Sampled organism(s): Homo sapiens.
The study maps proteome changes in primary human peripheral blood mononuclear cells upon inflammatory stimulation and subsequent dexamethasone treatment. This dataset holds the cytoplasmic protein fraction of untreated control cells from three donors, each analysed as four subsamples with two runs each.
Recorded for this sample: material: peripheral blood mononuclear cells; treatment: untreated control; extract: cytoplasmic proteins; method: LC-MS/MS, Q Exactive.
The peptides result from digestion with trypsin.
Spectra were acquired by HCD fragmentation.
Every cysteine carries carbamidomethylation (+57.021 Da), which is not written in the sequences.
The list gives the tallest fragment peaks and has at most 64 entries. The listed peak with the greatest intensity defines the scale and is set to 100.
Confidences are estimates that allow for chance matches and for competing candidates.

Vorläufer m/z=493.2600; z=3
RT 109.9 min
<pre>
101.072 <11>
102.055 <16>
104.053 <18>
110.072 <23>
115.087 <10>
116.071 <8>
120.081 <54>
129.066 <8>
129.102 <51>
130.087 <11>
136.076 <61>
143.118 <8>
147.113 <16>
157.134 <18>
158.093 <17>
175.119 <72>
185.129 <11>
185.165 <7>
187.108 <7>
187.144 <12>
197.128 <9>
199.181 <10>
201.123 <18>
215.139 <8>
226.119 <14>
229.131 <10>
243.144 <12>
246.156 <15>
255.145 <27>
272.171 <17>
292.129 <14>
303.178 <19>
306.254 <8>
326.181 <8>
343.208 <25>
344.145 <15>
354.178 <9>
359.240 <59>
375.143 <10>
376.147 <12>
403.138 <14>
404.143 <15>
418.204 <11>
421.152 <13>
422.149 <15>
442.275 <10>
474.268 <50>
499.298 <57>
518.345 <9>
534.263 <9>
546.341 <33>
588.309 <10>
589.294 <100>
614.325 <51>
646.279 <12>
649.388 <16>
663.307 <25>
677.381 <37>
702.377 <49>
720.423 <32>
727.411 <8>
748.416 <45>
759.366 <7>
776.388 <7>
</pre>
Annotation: y1 +R at 175.119 | y2 +A at 246.156 | y3 +I at 359.240 | y4 +D at 474.268 | y5 +N[Deamidated] at 589.294 | y6 +I at 702.377 | b2 +NK at 243.144 | b4 +YQ at 534.263 | b5 +E at 663.307 | b6 +L at 776.388 | y1-NH3 at 158.093 | y2-NH3 at 229.131 | b2-NH3 at 226.119 | b5-NH3 at 646.279 | b6-NH3 at 759.366 | int IN[Deamidated]D at 344.145 | Imm-Q at 101.072 | Imm-E at 102.055 | Imm-Y at 136.076
Interpretation: NKYQELIN[Deamidated]DIAR
Confidence in the match: near certain
Modifications: deamidation on N8; Backbone bonds with an ion: 9 of 11; Taxon: Homo sapiens; Residues whose order the peaks leave open: N1-K2, Y3-Q4